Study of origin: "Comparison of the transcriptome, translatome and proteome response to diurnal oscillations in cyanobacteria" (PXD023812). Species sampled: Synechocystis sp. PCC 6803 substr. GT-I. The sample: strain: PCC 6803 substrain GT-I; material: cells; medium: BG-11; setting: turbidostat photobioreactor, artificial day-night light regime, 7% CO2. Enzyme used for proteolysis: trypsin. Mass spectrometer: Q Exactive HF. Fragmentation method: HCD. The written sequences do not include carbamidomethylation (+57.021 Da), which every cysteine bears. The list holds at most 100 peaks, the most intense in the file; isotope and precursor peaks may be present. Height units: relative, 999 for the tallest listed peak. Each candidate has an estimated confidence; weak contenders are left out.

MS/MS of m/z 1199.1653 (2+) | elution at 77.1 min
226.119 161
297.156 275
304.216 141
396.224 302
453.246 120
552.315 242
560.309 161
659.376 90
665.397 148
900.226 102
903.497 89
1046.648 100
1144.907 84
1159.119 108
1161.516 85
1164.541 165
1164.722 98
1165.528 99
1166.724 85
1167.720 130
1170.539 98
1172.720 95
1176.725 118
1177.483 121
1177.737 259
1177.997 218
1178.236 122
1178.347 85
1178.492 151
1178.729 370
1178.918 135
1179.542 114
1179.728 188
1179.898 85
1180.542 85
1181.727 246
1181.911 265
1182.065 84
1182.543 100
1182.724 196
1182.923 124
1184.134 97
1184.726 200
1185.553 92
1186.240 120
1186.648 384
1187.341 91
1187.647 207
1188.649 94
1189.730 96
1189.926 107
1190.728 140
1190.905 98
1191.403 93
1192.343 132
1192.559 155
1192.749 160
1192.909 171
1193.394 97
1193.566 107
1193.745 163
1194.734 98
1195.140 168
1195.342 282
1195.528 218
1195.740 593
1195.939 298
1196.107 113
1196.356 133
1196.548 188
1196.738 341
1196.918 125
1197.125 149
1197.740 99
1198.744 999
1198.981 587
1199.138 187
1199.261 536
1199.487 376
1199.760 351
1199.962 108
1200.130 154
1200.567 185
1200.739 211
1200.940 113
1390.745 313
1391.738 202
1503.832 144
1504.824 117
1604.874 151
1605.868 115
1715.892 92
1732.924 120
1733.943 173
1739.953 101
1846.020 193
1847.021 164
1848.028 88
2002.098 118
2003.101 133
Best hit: PQAVGVIQTLGFPSVLAAADAMLK
Estimated probability: 99%
Calculated monoisotopic mass: 2396.3138 Da | Error: +1.0 ppm | Intensity explained: 22% | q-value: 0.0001 | Source protein: Carboxysome shell protein CcmK3 (ccmK3, P73406) | Position in protein: 2-25 | Measured neutral mass: 2396.316 Da | Stretches of unproven order: P1-Q2, G11-F12, P13-V15, L16-K24
Marked peaks: 226.119 is b2, 297.156 is b3, 396.224 is b4, 453.246 is b5, 552.315 is b6, 665.397 is b7, 903.497 is y9, 1186.648 is y12, 1187.647 is y12 M+1, 1188.649 is y12 M+2, 1390.745 is y14, 1391.738 is y14 M+1, 1503.832 is y15, 1504.824 is y15 M+1, 1604.874 is y16, 1605.868 is y16 M+1, 1715.892 is y17-NH3, 1732.924 is y17, 1846.020 is y18, 1847.021 is y18 M+1, 1848.028 is y18 M+2, 2002.098 is y20, 2003.101 is y20 M+1